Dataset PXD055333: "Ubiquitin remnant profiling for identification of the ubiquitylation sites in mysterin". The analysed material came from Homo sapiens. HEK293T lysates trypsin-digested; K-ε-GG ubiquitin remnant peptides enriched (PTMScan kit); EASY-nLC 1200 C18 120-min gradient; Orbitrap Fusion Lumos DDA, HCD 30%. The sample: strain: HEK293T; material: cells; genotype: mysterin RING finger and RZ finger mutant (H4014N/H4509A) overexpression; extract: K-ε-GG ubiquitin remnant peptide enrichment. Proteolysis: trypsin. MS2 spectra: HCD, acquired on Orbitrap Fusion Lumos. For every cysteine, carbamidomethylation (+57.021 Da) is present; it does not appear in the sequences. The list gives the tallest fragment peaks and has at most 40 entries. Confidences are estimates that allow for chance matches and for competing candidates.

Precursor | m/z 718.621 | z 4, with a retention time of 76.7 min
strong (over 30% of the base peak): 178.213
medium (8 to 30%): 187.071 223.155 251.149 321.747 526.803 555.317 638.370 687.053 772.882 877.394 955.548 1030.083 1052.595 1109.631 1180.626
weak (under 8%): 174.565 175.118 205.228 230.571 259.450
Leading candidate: HLPDNECIEK[+114.0429]VEIAGPGFINVHLR, 0.90
PTMs: a diglycine remnant of ubiquitin on K10; Molecular formula: C126H199N37O38S; Monoisotopic mass: 2870.4497 Da; Intensity explained: 35%; Bonds covered: 6 of 23; Protein match: Arginine--tRNA ligase, cytoplasmic (RARS1, P54136); Position in protein: 144-167; Species: Homo sapiens; Observed mass: 2870.455 Da
Fragment ions: 638.370 y5 | 251.149 b2 | 955.548 y8 | 1052.595 y9 | 223.155 a2 | 526.803 y9++ | 1109.631 y10 | 555.317 y10++ | 175.118 y1